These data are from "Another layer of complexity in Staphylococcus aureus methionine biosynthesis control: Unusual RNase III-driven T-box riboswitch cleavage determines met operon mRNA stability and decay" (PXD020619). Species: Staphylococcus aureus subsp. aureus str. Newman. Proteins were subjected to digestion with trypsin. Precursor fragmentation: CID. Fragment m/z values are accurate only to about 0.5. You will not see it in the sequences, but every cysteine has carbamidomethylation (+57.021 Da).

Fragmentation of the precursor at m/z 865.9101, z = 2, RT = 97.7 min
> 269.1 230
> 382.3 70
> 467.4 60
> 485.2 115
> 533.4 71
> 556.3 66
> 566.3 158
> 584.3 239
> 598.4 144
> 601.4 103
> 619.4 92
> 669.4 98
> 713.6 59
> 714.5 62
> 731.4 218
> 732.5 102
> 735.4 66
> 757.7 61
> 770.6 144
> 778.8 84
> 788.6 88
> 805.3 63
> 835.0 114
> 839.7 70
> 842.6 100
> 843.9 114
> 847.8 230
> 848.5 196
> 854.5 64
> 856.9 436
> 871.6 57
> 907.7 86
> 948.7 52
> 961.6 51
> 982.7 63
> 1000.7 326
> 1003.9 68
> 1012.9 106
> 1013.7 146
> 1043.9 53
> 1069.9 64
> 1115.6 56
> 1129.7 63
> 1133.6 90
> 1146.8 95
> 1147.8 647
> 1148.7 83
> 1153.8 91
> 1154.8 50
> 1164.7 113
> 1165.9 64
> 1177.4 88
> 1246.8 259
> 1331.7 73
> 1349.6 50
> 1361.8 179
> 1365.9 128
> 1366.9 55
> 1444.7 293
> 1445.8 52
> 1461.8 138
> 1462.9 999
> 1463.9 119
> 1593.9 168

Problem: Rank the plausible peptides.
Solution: HMTDVFETTASELGGK[Label:13C(6)15N(2)]
Estimated confidence: 0.99

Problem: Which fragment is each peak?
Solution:
- b2 or y3, 269.1
- y4, 382.3
- b4-H2O, 467.4
- b4, 485.2
- a5, 556.3
- b5-H2O, 566.3
- b5, 584.3
- y6, 598.4
- y7, 669.4
- b6-H2O, 713.6
- b6, 731.4
- b6 M+1, 732.5
- y8, 770.6
- y15-H2O^2, 788.6
- b7-H2O, 842.6
- y9-NH3, 854.5
- precursor-H2O^2, 856.9
- y9, 871.6
- b8, 961.6
- y10-H2O, 982.7
- y10, 1000.7
- b10-H2O, 1115.6
- y11-H2O, 1129.7
- b10, 1133.6
- y11, 1147.8
- y11 M+1, 1148.7
- y12, 1246.8
- b12-H2O, 1331.7
- b12, 1349.6
- y13, 1361.8
- b13-H2O, 1444.7
- y14, 1462.9
- y14 M+1, 1463.9
- y15, 1593.9

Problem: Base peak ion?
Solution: m/z 1462.9 corresponds to y14, i.e. the last 14 residues (TDVFETTASELGGK), charge 1+.

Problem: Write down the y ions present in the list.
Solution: y4, y6, y7, y8, y9, y10, y11, y12, y13, y14 and y15.